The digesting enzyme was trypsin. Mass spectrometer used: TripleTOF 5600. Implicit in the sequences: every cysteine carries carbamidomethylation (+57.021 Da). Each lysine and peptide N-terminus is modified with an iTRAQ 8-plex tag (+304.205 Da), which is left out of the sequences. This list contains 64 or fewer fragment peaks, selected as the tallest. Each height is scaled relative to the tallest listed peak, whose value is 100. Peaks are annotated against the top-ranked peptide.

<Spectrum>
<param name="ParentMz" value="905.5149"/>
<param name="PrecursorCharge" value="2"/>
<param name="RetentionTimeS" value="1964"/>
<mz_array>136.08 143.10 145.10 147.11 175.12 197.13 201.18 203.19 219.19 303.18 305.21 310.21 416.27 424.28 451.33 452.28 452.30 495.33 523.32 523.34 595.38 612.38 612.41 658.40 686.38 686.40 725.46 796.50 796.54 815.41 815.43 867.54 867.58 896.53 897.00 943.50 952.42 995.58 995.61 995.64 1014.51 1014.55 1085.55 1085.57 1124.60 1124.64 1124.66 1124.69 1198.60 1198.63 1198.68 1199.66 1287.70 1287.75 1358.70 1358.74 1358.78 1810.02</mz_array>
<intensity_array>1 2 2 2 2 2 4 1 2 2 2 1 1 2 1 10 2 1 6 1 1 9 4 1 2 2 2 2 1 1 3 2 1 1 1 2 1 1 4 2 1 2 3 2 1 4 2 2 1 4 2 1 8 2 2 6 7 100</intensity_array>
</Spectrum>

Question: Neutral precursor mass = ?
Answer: The neutral mass is 1809.015 Da, from (m/z − 1.00728) × 2.

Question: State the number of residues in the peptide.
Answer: The peptide has 14 residues.

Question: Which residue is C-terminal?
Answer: R (arginine).

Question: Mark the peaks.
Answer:
ion	m/z
imm(Y)	136.08
y1	175.12
y3	303.18
intact tag	305.21
internal IPV	310.21
y4	416.27
a1	424.28
b1	452.28
a2	495.33
b2	523.32
y6	612.38
b3	686.38
y7	725.46
y8	796.50
b4	815.43
y9	867.54
precursor-NH3++	897.00
b5	943.50
y10	995.61
b6	1014.51
b7	1085.55
y11	1124.64
b8	1198.63
y12	1287.70
y13	1358.74

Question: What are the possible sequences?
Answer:
- FAYEQAAIPVIAGR (confident, 99%)